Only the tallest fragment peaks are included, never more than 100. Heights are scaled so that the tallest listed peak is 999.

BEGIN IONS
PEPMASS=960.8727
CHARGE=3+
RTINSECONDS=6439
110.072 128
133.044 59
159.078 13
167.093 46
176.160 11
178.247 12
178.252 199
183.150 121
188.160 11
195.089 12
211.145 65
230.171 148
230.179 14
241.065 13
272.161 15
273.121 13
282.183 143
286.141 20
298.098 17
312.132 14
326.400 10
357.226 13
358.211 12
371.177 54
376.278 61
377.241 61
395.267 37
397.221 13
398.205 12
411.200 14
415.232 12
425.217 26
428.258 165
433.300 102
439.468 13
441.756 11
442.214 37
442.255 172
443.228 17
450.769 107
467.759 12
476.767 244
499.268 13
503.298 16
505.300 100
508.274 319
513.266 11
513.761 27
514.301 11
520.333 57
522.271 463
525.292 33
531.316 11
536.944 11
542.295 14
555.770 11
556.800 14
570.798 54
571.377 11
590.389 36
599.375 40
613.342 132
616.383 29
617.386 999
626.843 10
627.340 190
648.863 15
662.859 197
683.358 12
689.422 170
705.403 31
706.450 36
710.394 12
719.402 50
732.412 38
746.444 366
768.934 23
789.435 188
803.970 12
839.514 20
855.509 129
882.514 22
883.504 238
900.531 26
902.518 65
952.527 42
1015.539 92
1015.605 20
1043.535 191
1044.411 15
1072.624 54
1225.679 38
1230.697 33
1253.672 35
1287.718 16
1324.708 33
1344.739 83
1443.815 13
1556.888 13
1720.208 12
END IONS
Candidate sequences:
1) [TMT6plex]-FQLAGHC[Carbamidomethyl]PIALVGGGTGLIGDPSGK[TMT6plex] (0.99)
Modifications: a TMT 6/10/11-plex tag on the N-terminus, carbamidomethylation on C7 and a TMT 6/10/11-plex tag on K25
Theoretical neutral mass: 2879.5733 Da
Precursor error: +8.0 ppm
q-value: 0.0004
Protein: Tyrosine--tRNA ligase (tyrS, B8G0N6)
Protein positions: 57-81
Measured neutral mass: 2879.596 Da
Interpreted peaks:
110.072 Imm-H
133.044 Imm-C(cam)
159.078 internal-GT
167.093 internal-GH-CO
183.150 internal-PI-CO
195.089 internal-GH
211.145 internal-PI
230.171 intact tag
272.161 internal-TGL
273.121 internal-GGGT
282.183 internal-PIA
286.141 internal-IGD
298.098 internal-HC[Carbamidomethyl]
371.177 internal-C[Carbamidomethyl]PI
376.278 y1
377.241 b1
395.267 internal-PIAL
433.300 y2
442.214 internal-C[Carbamidomethyl]PIA
442.255 b6 2+
505.300 b2
513.266 b7-H2O 2+
513.761 b7-NH3 2+
520.333 y3
522.271 b7 2+
570.798 b8 2+
590.389 a3
599.375 y4-H2O
617.386 y4
627.340 b9 2+
662.859 b10 2+
689.422 b4
710.394 b11-H2O 2+
719.402 b11 2+
732.412 y5
746.444 b5
768.934 b12 2+
789.435 y6
855.509 a6
883.504 b6
902.518 y7
1015.539 a7
1015.605 y8
1043.535 b7
1072.624 y9
1225.679 a9
1230.697 y11
1253.672 b9
1287.718 y12
1324.708 b10
1344.739 y13
1443.815 y14
1556.888 y15

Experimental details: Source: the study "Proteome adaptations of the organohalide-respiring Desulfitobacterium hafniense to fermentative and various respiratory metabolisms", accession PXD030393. Material from Desulfitobacterium hafniense DCB-2 was analysed. Experimental condition: strain: DCB-2; material: cells; extract: OFF-Gel peptide fraction; fraction: 09. Peptides were generated by digestion with trypsin. Instrument: Orbitrap Fusion Lumos; fragmentation: HCD.